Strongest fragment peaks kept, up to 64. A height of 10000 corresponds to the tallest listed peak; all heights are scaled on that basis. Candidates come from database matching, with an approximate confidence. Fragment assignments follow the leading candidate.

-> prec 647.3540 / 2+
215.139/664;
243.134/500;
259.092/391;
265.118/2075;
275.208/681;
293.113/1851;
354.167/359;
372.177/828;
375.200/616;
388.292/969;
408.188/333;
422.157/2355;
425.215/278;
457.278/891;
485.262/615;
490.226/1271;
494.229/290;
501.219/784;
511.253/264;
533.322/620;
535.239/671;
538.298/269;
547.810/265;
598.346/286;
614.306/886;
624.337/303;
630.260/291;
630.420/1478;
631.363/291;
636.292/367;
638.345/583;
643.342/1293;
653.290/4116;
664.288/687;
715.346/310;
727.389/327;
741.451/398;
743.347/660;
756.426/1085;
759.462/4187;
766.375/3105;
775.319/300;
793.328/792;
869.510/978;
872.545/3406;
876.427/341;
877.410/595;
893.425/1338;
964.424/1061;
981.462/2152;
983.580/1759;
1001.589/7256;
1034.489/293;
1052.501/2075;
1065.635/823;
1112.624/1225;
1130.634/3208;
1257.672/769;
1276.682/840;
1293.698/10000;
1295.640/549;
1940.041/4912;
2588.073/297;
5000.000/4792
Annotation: a2 = 265.118, y2 = 275.208, b2 = 293.113, int EEI-18 = 354.167, int EEI = 372.177, y3 = 388.292, b3 = 422.157, int IEEI = 485.262, int EEIE = 501.219, b4 = 535.239, y5 = 630.420, a5 = 636.292, prec-18^2 = 638.345, b5 = 664.288, y6-18 = 741.451, y6 = 759.462, b6-18 = 775.319, b6 = 793.328, y7 = 872.545, y8-18 = 983.580, y8 = 1001.589, y9-18 = 1112.624, y9 = 1130.634, prec = 1293.698
Sequences that fit:
1. YEEIEEIIKK: 99%
PTMs: none | Chemical formula: C59H96N12O20 | Error: +5.5 ppm | Intensity explained: 53% | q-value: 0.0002 | Neutral mass: 1292.693 Da
Probable second peptide in the scan: ELASQIYDEAR, 2+, precursor 647.82. Ions: b2 = 243.134, y3 = 375.200, y4 = 490.226, y5 = 653.290, y6 = 766.375, y8 = 981.462, y9 = 1052.501

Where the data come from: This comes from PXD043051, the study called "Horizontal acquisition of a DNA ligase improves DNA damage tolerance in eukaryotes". organism=Adineta vaga. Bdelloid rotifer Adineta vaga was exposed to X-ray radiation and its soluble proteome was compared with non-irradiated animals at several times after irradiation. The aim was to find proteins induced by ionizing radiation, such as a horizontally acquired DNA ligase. The sample: material: whole animal soluble protein extract. The enzyme used for digestion was trypsin. Recorded on timsTOF Pro.